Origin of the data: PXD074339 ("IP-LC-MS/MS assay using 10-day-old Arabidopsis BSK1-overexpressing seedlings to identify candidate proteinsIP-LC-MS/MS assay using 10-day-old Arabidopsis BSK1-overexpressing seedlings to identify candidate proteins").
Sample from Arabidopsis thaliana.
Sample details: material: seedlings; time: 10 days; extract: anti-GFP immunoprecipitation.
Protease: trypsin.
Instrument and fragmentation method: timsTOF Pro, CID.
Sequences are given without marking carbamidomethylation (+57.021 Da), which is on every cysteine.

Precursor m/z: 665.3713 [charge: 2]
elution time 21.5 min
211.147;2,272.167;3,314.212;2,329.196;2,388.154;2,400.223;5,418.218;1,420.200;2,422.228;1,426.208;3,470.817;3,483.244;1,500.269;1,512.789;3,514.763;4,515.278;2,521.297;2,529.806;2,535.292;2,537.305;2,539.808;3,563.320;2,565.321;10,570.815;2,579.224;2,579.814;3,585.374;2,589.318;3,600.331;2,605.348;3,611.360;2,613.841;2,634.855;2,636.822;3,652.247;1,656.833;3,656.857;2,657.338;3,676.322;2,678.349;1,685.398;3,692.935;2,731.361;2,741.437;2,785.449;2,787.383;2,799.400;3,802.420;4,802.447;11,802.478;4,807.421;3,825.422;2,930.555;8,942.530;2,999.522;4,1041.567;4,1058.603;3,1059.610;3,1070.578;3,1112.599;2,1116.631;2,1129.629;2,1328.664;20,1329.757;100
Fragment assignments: b3 = 272.17, y3-NH3 = 314.21, b4 = 400.22, b10++ = 500.27, y10++ = 529.81, y11++ = 565.32, y5 = 589.32, prec-NH3++ = 656.86, b8 = 741.44, y8 = 802.42, b10 = 999.52, y10-NH3 = 1041.57, y10 = 1058.60, y10 M+1 = 1059.61, b11 = 1112.60, y11 = 1129.63, prec = 1329.76
Match: SLAQKGGVEELAK
Chance of being right: 90%
Mods: none
Chemical formula: C57H100N16O20
Calculated mass: 1328.7300 Da
Error: -1.5 ppm
Explained intensity: 52%
Measured neutral mass: 1328.728 Da